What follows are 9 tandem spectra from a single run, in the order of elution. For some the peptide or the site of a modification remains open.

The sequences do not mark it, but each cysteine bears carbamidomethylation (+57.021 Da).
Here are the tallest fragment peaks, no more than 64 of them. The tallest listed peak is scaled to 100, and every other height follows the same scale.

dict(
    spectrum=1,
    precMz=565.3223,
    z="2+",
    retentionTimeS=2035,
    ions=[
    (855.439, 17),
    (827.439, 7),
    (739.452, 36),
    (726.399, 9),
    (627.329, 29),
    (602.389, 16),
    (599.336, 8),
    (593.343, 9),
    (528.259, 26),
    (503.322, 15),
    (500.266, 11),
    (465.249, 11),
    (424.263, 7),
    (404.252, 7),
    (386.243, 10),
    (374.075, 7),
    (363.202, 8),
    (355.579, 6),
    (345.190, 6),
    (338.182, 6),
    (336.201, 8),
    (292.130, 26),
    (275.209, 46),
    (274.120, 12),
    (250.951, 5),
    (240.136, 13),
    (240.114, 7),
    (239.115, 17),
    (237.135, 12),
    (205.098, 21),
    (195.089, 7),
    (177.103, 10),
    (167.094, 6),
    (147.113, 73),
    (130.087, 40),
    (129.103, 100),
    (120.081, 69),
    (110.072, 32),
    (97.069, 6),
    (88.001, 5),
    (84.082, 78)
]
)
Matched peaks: 84.08 (imm. K-17); 110.07 (imm. H); 120.08 (imm. F); 129.10 (y1-18); 130.09 (y1-17); 147.11 (y1); 177.10 (a2); 205.10 (b2); 237.14 (internal VH); 274.12 (b3-18); 275.21 (y2); 292.13 (b3); 386.24 (y3-18); 404.25 (y3); 465.25 (internal HVVE); 500.27 (a5); 503.32 (y4); 528.26 (b5); 599.34 (a6); 602.39 (y5); 627.33 (b6); 726.40 (b7); 739.45 (y6); 827.44 (a8); 855.44 (b8)
Top candidate: FGSVHVVEKK (99%)
Share of listed intensity explained: 85%
Bond coverage: 8 of 9
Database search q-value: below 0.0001
From protein: Pentacotripeptide-repeat region of PRORP domain-containing protein (LtaPh_2904451, A0A640KL19)

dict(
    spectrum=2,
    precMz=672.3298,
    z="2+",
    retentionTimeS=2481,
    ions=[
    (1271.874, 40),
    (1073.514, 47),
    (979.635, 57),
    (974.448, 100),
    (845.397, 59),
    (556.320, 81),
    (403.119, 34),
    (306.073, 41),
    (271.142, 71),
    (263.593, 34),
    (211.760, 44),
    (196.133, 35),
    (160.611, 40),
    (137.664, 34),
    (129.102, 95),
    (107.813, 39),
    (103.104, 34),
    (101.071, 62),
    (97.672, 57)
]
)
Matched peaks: 101.07 (imm. Q); 271.14 (b3); 556.32 (y6); 845.40 (y9); 974.45 (y10); 1073.51 (y11)
Top candidate: AAQVESSDPAAAAR (90%)
Share of listed intensity explained: 42%
Bond coverage: 4 of 13
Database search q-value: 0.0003
From protein: Uncharacterized protein (LtaPh_3237700, A0A640KVW9)

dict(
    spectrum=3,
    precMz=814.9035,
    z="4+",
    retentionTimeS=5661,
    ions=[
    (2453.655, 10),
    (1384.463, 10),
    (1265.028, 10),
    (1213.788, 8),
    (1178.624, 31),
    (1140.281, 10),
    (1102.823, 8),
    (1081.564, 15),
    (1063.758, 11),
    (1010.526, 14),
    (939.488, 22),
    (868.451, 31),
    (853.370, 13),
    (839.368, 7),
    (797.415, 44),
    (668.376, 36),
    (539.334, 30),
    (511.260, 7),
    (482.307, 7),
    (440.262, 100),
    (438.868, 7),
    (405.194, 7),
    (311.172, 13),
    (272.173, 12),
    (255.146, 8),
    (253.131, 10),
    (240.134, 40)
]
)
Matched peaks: 240.13 (internal PAA); 255.15 (y2-17); 272.17 (y2); 311.17 (internal NVP); 440.26 (y4); 539.33 (y5); 668.38 (y6); 797.42 (y7); 853.37 (b8); 868.45 (y8); 939.49 (y9); 1010.53 (y10); 1081.56 (y11); 1178.62 (y12)
Top candidate: EGVHSDEVKNWKPETENVPAAAAEEVPAPR (90%)
Share of listed intensity explained: 78%
Bond coverage: 11 of 29
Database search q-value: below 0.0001
From protein: Dihydrolipoamide acetyltransferase component of pyruvate dehydrogenase complex (LtaPh_3627200, A0A640KUM4)

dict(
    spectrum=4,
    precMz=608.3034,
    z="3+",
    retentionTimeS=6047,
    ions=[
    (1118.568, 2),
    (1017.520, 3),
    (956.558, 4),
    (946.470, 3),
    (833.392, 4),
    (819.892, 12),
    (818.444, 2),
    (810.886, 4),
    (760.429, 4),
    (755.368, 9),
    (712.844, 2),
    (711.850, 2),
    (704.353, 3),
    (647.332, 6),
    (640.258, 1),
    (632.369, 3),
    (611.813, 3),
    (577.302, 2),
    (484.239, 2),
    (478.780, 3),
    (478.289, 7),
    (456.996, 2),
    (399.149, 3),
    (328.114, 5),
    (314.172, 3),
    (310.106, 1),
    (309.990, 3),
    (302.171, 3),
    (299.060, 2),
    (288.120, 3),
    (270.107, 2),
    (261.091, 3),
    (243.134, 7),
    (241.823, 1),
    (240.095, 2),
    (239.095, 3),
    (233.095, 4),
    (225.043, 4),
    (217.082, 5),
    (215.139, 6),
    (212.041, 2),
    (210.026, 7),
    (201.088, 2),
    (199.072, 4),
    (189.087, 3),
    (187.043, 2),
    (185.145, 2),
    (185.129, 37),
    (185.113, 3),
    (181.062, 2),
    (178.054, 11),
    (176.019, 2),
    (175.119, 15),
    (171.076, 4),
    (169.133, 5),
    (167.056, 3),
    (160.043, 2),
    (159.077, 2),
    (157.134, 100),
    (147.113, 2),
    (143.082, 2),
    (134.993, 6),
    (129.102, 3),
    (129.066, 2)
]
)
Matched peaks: 157.13 (a2); 159.08 (internal AS); 171.08 (internal ST-18); 175.12 (y1); 185.13 (b2); 189.09 (internal ST); 199.07 (internal ES-18); 201.09 (internal EA); 215.14 (internal LE-28); 217.08 (internal ES); 243.13 (internal LE); 270.11 (internal SEA-18); 288.12 (internal SEA); 314.17 (b3); 478.29 (y3); 611.81 (y10^2); 647.33 (y11^2); 704.35 (y5-17); 711.85 (y12^2); 755.37 (y13^2); 810.89 (y14-18^2); 819.89 (y14^2); 833.39 (y6-17); 946.47 (y7-17); 1017.52 (y8-17); 1118.57 (y9-17)
Top candidate: ALESEASTAIEQDFRR (90%)
Share of listed intensity explained: 69%
Bond coverage: 7 of 15
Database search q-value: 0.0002
From protein: Uncharacterized protein (LtaPh_1612200, A0A640KCQ4)

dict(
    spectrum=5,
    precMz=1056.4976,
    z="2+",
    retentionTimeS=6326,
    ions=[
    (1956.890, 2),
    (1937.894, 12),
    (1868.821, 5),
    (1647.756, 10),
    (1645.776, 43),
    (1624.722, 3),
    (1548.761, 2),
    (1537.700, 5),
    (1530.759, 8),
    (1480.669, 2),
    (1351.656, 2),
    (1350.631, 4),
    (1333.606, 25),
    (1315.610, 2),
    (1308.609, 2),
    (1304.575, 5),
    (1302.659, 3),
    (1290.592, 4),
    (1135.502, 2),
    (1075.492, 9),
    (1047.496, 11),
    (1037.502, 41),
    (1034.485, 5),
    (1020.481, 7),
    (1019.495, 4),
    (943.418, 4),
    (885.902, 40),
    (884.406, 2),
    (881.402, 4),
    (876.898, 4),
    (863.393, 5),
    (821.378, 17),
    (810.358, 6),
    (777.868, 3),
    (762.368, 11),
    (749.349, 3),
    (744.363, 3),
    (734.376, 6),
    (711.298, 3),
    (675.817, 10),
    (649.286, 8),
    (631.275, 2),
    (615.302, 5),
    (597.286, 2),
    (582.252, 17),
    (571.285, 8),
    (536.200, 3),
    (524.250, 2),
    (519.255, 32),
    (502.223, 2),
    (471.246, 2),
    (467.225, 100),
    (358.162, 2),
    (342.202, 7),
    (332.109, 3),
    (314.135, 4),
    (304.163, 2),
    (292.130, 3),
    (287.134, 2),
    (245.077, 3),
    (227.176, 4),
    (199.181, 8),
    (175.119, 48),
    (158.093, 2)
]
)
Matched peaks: 158.09 (y1-17); 175.12 (y1); 199.18 (a2); 227.18 (b2); 245.08 (internal DE); 287.13 (y2-17); 292.13 (internal SGF); 304.16 (y2); 314.14 (internal PTD); 332.11 (internal DES); 342.20 (b3); 358.16 (internal LDE); 467.23 (y3); 471.25 (b4); 582.25 (y4); 597.29 (b6-18); 615.30 (b6); 675.82 (y11^2); 711.30 (y5); 734.38 (a7); 744.36 (b7-18); 749.35 (y12^2); 762.37 (b7); 777.87 (y13^2); 810.36 (y6); 821.38 (y14^2); 876.90 (y15-18^2); 885.90 (y15^2); 943.42 (y16^2); 1019.50 (y8-18); 1020.48 (y8-17); 1037.50 (y8); 1047.50 (p-18^2); 1075.49 (b10); 1135.50 (y9-17); 1333.61 (y11-17); 1350.63 (y11); 1480.67 (y12-17); 1530.76 (b14); 1537.70 (y13-17); 1624.72 (y14-17); 1645.78 (b15); 1868.82 (y16-17); 1937.89 (b17)
Top candidate: ILDESGFPTDARVEDYER (99%)
Share of listed intensity explained: 82%
Bond coverage: 13 of 17
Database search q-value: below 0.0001
From protein: Mitochondrial RNA binding complex 1 subunit (LtaPh_3327400, A0A640KWS6)

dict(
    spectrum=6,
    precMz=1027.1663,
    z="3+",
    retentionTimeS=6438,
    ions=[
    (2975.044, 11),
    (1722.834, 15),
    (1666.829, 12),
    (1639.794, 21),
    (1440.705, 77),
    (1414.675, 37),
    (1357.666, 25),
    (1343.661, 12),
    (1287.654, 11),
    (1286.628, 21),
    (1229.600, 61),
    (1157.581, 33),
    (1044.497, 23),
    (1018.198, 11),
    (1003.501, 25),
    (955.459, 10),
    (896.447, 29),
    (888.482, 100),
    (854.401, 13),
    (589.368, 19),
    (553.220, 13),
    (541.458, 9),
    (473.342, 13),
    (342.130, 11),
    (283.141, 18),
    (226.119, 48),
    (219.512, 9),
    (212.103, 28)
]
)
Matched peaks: 212.10 (internal PN); 226.12 (internal PQ); 283.14 (internal GPQ); 342.13 (internal PED); 589.37 (y5); 854.40 (b9-18); 888.48 (y8); 955.46 (b10-18); 1003.50 (y9); 1044.50 (b11); 1157.58 (b12); 1229.60 (y11); 1286.63 (b13); 1343.66 (y12); 1357.67 (b14); 1414.68 (b15); 1440.71 (y13); 1639.79 (b17); 1722.83 (y16)
Top candidate: HTSTASSTVTAIEAGPQPNPEDPSDSLLTR (90%)
Share of listed intensity explained: 83%
Bond coverage: 11 of 29
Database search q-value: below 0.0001
From protein: CCHC-type domain-containing protein (LtaPh_3328900, A0A640KSM6)

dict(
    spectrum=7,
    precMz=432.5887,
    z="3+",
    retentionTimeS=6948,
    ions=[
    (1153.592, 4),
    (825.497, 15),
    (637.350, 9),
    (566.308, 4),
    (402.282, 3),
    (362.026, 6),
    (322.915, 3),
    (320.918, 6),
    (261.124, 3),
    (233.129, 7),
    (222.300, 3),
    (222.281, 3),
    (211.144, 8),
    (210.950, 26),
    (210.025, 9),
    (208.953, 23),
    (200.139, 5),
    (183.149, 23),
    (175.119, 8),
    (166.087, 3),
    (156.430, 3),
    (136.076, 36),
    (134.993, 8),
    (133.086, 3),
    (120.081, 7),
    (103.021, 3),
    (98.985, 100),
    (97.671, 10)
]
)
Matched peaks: 120.08 (imm. F); 136.08 (imm. Y); 175.12 (y1); 233.13 (a2); 261.12 (b2); 402.28 (y3); 825.50 (y6)
Top candidate: YPPIYFLVKR (45%); YPPIYFIVKR (45%)

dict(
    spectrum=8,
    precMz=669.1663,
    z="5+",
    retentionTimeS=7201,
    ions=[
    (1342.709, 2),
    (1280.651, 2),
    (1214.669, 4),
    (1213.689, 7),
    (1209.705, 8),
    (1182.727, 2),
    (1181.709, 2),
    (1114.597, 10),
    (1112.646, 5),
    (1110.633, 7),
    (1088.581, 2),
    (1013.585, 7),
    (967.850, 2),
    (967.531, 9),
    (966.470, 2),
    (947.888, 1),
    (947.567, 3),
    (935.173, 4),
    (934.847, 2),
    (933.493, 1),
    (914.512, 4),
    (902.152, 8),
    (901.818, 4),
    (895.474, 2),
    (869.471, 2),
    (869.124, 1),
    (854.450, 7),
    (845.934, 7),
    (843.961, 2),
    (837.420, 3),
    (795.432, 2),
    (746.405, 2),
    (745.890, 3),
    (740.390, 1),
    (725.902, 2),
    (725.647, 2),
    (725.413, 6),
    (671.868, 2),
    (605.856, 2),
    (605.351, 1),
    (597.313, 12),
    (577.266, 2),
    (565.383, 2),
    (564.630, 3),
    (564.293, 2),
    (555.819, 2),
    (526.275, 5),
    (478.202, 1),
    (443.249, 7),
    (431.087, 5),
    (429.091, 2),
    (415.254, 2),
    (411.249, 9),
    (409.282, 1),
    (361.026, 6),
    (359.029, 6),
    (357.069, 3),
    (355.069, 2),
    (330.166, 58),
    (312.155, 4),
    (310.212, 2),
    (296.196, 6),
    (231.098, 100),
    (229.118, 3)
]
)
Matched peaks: 229.12 (internal EV); 231.10 (b2); 296.20 (internal PVV); 310.21 (internal VLP); 312.16 (b3-18); 330.17 (b3); 409.28 (internal VLPV); 411.25 (y3); 415.25 (a4); 443.25 (b4); 478.20 (internal PNHE); 526.28 (y4); 564.29 (y14^3); 564.63 (y14^3 isotope); 565.38 (internal PVVIR); 597.31 (y5); 671.87 (y11^2); 725.41 (y6); 740.39 (y12^2); 837.42 (y7-17); 845.93 (y14^2); 854.45 (y7); 895.47 (y15^2); 901.82 (y23^3); 902.15 (y23^3 isotope); 934.85 (y24^3); 935.17 (y24^3 isotope); 967.53 (y8); 1114.60 (y9); 1213.69 (y10); 1342.71 (y11)
Top candidate: TEVLPVVIRPPTSYVPNHEVFLEKADVHR (99%)
Share of listed intensity explained: 75%
Bond coverage: 17 of 28
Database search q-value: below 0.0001
From protein: Small ribosomal subunit protein mS41 (LtaPh_3306500, A0A640KQY2)

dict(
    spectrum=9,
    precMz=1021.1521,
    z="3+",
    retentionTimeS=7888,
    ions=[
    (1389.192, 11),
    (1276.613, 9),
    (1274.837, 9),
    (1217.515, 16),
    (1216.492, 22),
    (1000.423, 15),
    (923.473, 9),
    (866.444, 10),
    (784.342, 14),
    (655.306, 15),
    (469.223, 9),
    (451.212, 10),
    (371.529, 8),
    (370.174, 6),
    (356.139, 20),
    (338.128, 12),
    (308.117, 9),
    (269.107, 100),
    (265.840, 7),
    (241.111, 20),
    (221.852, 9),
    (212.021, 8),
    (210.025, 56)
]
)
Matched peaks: 241.11 (a2); 269.11 (b2); 338.13 (b3-18); 356.14 (b3); 451.21 (b4-18); 469.22 (b4); 655.31 (b5); 784.34 (b6); 866.44 (y7); 923.47 (y15^2); 1000.42 (b8); 1216.49 (b10)
Top candidate: HMSLWETDTDASTNRFFRPYVFGQR (90%)
Share of listed intensity explained: 64%
Bond coverage: 8 of 24
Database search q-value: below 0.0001
From protein: Uncharacterized protein (LtaPh_1612200, A0A640KCQ4)

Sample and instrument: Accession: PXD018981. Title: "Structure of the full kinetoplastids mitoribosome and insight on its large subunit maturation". Species listed for the study: Leishmania tarentolae and Trypanosoma cruzi cruzi. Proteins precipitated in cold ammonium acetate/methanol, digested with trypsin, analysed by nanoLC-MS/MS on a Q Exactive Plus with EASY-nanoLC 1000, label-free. Proteins were subjected to digestion with trypsin.